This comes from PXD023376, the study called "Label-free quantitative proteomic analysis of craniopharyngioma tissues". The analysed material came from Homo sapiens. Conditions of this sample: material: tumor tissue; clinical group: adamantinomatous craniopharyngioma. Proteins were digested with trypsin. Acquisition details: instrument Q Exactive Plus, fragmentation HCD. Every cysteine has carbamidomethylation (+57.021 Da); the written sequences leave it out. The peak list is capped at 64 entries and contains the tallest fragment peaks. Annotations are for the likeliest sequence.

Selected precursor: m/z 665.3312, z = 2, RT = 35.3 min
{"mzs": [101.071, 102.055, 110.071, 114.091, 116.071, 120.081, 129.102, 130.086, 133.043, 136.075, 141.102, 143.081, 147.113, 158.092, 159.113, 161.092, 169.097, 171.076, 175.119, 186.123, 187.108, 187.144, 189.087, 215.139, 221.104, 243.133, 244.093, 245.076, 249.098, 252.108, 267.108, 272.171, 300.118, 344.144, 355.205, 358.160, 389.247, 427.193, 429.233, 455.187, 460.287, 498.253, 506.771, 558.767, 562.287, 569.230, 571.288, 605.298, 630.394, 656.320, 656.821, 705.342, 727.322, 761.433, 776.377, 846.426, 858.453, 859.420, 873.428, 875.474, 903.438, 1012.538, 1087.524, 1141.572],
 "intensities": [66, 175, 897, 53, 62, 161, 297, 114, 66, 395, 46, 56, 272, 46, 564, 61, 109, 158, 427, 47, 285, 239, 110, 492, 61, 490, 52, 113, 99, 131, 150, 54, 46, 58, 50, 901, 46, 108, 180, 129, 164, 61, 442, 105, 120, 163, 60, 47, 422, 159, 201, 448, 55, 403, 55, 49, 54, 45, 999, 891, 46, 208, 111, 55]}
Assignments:
175.119,y1+
389.247,y3+
460.287,y4+
630.394,y6+
761.433,y7+
875.474,y8+
1012.538,y9+
506.771,y9++
1141.572,y10+
571.288,y10++
189.087,b2+
455.187,b4+
569.230,b5+
158.092,y1-NH3+
858.453,y8-NH3+
429.233,y8-H2O++
498.253,y9-NH3++
562.287,y10-H2O++
171.076,b2-H2O+
300.118,b3-H2O+
161.092,a2+
427.193,a4+
656.320,precursor-H2O++
656.821,precursor-NH3++
187.144,internal-LT-CO
215.139,internal-LT
249.098,internal-EH-H2O
252.108,internal-HN
267.108,internal-EH
102.055,immonium E
110.071,immonium H
Call: STEHNMGLALTR (99%)
PTMs: none | Monoisotopic mass: 1328.6507 Da | Error: -2.1 ppm | Bond coverage: 8 of 11 | Protein match: Alpha-1,6-mannosyl-glycoprotein 2-beta-N-acetylglucosaminyltransferase (MGAT2, Q10469) | Position in protein: 314-325 | Taxon: Homo sapiens | Measured neutral mass: 1328.648 Da